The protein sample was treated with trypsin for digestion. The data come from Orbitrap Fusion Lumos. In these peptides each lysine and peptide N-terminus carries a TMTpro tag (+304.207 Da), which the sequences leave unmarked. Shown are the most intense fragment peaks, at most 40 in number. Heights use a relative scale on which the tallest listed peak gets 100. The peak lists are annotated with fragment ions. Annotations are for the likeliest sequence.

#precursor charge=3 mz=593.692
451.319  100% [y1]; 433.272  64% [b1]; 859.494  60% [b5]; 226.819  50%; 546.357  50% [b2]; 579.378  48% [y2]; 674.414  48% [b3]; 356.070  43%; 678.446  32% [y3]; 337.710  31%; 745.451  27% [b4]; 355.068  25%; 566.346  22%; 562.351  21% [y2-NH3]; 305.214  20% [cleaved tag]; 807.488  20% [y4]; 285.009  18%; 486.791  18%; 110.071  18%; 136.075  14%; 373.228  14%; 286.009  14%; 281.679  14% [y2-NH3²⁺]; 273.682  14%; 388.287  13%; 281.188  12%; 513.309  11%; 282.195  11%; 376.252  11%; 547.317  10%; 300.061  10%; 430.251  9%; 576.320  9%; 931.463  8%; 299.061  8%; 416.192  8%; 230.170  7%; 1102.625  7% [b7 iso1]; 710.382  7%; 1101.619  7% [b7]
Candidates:
- QLQANIEVQK, very strong
Explained intensity: 55%
Backbone bonds with an ion: 9 of 9
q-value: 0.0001
Neutral mass: 1778.054 Da